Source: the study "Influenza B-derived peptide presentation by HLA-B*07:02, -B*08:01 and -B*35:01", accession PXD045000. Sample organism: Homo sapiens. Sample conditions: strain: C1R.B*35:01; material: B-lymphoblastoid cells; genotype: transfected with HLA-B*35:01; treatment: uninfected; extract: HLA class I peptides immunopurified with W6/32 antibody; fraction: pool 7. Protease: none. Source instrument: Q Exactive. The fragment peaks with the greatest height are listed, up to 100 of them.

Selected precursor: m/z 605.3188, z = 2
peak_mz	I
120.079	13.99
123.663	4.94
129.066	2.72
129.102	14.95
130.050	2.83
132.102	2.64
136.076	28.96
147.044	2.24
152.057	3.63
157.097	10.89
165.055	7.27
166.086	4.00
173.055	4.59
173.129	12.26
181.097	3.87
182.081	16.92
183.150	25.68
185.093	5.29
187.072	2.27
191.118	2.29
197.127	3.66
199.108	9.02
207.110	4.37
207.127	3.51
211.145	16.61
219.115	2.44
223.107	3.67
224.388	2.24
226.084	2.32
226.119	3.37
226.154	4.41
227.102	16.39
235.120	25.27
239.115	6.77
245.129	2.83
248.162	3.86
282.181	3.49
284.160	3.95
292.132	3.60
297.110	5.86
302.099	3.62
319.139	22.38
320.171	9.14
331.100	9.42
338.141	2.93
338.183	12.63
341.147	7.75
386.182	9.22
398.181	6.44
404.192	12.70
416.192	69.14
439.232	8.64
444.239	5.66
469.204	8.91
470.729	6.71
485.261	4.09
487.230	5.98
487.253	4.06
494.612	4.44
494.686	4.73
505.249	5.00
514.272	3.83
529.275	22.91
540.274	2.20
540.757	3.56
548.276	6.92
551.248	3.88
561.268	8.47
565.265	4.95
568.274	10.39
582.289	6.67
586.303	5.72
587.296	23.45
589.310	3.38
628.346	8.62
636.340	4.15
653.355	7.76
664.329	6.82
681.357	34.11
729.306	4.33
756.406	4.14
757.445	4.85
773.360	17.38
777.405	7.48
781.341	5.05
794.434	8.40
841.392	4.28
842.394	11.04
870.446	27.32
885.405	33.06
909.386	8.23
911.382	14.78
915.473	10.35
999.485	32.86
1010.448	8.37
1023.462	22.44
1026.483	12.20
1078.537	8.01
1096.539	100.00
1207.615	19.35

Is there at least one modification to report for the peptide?
No, none.

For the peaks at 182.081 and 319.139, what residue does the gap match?
Gap of 137.058 observed, consistent with residue mass 137.059 for histidine (H).

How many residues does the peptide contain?
The peptide is 10 residues long.

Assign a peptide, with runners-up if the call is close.
LPENQVLPHY (very strong)

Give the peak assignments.
- 136.076: immonium Y
- 182.081: y1
- 183.150: a2
- 199.108: int PE-28
- 211.145: b2
- 227.102: int PE
- 235.120: int PH
- 319.139: y2
- 341.147: int PEN
- 398.181: y3-18
- 416.192: y3
- 469.204: int PENQ
- 529.275: y4
- 565.265: b5-17
- 568.274: int PENQV
- 582.289: b5
- 628.346: y5
- 664.329: b6-17
- 681.357: b6
- 756.406: y6
- 777.405: b7-17
- 794.434: b7
- 870.446: y7
- 999.485: y8
- 1078.537: y9-18
- 1096.539: y9

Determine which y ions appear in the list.
y1, y2, y3, y4, y5, y6, y7, y8 and y9.

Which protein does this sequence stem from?
CDK5 and ABL1 enzyme substrate 2 (CABLES2, Q9BTV7), residues 462 to 471.